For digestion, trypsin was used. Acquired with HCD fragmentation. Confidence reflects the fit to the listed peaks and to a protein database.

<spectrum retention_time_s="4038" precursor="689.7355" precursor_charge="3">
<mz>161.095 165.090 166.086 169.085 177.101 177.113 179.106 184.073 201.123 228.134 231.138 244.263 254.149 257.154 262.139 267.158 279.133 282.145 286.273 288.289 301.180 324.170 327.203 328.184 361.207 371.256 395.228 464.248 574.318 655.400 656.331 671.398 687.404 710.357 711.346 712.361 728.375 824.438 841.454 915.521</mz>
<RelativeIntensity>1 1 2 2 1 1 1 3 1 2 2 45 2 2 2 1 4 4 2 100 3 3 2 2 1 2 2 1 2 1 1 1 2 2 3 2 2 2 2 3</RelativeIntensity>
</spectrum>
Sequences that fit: {"[+57.0215]-QILC[+57.0215]VGLVVLDIINVVDK": 0.35, "something else": 0.65}
Fragment assignments:
262.139: y2
282.145: b2-NH3
361.207: y3
395.228: b3-NH3
574.318: y5
687.404: y6
710.357: b6-H2O
711.346: b6-NH3
728.375: b6
824.438: b7-NH3
841.454: b7
915.521: y8